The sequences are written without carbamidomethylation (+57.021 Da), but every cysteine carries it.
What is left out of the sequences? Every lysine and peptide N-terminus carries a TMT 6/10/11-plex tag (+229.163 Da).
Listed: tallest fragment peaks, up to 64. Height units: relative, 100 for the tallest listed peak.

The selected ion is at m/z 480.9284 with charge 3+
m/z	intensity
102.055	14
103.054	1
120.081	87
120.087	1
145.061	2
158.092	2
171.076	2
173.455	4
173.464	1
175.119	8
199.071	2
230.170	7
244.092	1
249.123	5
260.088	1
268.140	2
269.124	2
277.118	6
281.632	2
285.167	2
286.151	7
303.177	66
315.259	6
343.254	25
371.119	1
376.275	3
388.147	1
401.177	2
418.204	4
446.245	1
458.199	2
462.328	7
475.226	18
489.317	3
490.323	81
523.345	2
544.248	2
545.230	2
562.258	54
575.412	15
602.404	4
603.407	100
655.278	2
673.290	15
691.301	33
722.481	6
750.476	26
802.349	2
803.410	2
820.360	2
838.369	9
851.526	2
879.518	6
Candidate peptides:
#1 LFLFESGDQR	0.99
Modifications: only the fixed ones
Calculated mass: 1439.7612 Da
Mass error: +1.5 ppm
Bonds covered: 9 of 9
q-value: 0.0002
From protein: Cilia- and flagella-associated protein 57 (CFAP57, Q96MR6)
Residues: 220-229
Organism: Homo sapiens
Neutral mass: 1439.763 Da
Explained peaks:
- 175.119: y1
- 303.177: y2
- 418.204: y3
- 475.226: y4
- 562.258: y5
- 281.632: y5²⁺
- 691.301: y6
- 838.369: y7
- 343.254: b1
- 490.323: b2
- 603.407: b3
- 750.476: b4
- 879.518: b5
- 158.092: y1-NH3
- 285.167: y2-H2O
- 286.151: y2-NH3
- 401.177: y3-NH3
- 458.199: y4-NH3
- 544.248: y5-H2O
- 545.230: y5-NH3
- 673.290: y6-H2O
- 820.360: y7-H2O
- 315.259: a1
- 462.328: a2
- 575.412: a3
- 722.481: a4
- 851.526: a5
- 145.061: internal SG
- 244.092: internal DQ
- 249.123: internal FE-CO
- 260.088: internal SGD
- 277.118: internal FE
- 388.147: internal SGDQ
- 102.055: imm(E)
- 120.081: imm(F)
- 230.170: tag ion

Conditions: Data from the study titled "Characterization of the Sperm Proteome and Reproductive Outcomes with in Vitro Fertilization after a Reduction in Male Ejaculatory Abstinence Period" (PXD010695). Organism(s): Homo sapiens. Sample conditions: material: sperm from semen; clinical group: normal. enzyme=trypsin. Recorded with HCD fragmentation (instrument: Orbitrap Fusion).